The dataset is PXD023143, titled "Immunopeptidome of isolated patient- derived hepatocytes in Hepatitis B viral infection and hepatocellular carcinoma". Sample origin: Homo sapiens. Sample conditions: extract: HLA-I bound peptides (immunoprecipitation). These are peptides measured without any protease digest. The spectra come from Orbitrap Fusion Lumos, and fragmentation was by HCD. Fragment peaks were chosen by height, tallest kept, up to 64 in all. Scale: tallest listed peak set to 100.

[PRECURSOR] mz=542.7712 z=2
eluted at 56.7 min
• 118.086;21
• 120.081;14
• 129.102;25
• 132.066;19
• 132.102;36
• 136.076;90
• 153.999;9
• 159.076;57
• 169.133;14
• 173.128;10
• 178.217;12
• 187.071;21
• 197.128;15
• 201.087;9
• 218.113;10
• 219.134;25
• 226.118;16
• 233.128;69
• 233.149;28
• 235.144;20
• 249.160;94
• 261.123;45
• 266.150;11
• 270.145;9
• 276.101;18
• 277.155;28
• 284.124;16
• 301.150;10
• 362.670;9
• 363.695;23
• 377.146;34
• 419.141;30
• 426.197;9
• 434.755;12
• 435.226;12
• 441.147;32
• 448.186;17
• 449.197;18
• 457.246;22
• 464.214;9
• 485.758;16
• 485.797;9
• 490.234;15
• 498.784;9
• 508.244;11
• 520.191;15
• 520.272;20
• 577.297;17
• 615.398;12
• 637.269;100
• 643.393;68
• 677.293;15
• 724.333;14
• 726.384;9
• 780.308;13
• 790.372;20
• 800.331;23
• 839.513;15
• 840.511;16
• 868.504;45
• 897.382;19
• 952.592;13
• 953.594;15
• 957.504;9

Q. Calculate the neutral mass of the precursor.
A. By the relation M = (m/z − 1.00728) × 2, M is 1083.528 Da.

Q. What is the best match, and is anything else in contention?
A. LYSNVM(+15.99)QTL (confidence 0.99)

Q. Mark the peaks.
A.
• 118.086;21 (n/a)
• 120.081;14 (n/a)
• 129.102;25 (n/a)
• 132.066;19 (n/a)
• 132.102;36 (y1)
• 136.076;90 (imm(Y))
• 153.999;9 (n/a)
• 159.076;57 (n/a)
• 169.133;14 (n/a)
• 173.128;10 (n/a)
• 178.217;12 (n/a)
• 187.071;21 (n/a)
• 197.128;15 (n/a)
• 201.087;9 (n/a)
• 218.113;10 (n/a)
• 219.134;25 (n/a)
• 226.118;16 (n/a)
• 233.128;69 (n/a)
• 233.149;28 (y2)
• 235.144;20 (n/a)
• 249.160;94 (a2)
• 261.123;45 (n/a)
• 266.150;11 (n/a)
• 270.145;9 (n/a)
• 276.101;18 (n/a)
• 277.155;28 (b2)
• 284.124;16 (n/a)
• 301.150;10 (internal-SNV)
• 362.670;9 (n/a)
• 363.695;23 (n/a)
• 377.146;34 (n/a)
• 419.141;30 (n/a)
• 426.197;9 (n/a)
• 434.755;12 (n/a)
• 435.226;12 (n/a)
• 441.147;32 (n/a)
• 448.186;17 (internal-SNVM(+15.99))
• 449.197;18 (n/a)
• 457.246;22 (n/a)
• 464.214;9 (internal-YSNV)
• 485.758;16 (n/a)
• 485.797;9 (n/a)
• 490.234;15 (y4-H2O)
• 498.784;9 (n/a)
• 508.244;11 (y4)
• 520.191;15 (n/a)
• 520.272;20 (n/a)
• 577.297;17 (b5)
• 615.398;12 (n/a)
• 637.269;100 (n/a)
• 643.393;68 (n/a)
• 677.293;15 (n/a)
• 724.333;14 (b6)
• 726.384;9 (n/a)
• 780.308;13 (n/a)
• 790.372;20 (y7-H2O)
• 800.331;23 (n/a)
• 839.513;15 (n/a)
• 840.511;16 (n/a)
• 868.504;45 (n/a)
• 897.382;19 (n/a)
• 952.592;13 (n/a)
• 953.594;15 (n/a)
• 957.504;9 (n/a)

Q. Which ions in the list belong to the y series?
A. y1, y2 and y4.